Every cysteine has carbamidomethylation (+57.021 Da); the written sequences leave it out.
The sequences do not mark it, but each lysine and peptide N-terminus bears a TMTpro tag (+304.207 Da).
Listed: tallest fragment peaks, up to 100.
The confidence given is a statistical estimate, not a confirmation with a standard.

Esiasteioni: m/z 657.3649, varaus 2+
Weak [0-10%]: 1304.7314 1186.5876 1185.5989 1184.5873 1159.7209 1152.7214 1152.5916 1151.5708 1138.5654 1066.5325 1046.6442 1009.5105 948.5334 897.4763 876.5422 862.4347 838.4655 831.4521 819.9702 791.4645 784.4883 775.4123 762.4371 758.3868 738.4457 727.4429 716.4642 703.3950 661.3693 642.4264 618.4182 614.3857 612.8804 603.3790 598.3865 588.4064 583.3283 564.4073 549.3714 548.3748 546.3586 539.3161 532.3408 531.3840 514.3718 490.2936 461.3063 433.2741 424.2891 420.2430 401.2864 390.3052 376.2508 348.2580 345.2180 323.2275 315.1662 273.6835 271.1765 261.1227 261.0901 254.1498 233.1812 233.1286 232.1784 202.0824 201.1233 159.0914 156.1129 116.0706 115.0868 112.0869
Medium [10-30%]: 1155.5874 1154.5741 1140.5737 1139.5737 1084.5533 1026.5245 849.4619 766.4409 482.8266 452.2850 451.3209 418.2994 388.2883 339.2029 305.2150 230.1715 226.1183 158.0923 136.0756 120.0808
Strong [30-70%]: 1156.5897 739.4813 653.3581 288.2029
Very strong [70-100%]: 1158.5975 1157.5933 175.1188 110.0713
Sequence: FSNIMEIR (very high, 99%)
Formula: C52[13C]7H97N13[15N]2O16S
Intensity explained: 26%
Bonds covered: 7 of 7
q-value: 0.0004
Neutral mass: 1312.715 Da
Order taken from the database: none
Annotated peaks: 112.09: imm. R-NH3, 120.08: imm. F, 158.09: y1-NH3, 175.12: y1, 271.18: y2-NH3, 288.20: y2, 305.22: tag ion, 315.17: internal SNI, 424.29: a1, 452.29: b1, 539.32: b2, 653.36: b3, 661.37: y5, 738.45: a4, 758.39: y6-NH3, 766.44: b4, 775.41: y6, 897.48: b5, 1026.52: b6

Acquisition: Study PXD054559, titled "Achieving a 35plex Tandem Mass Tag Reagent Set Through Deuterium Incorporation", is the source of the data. Organism of origin: Homo sapiens. Conditions of this sample: material: cells. Peptides were produced with trypsin as the protease. Dissociation method: HCD.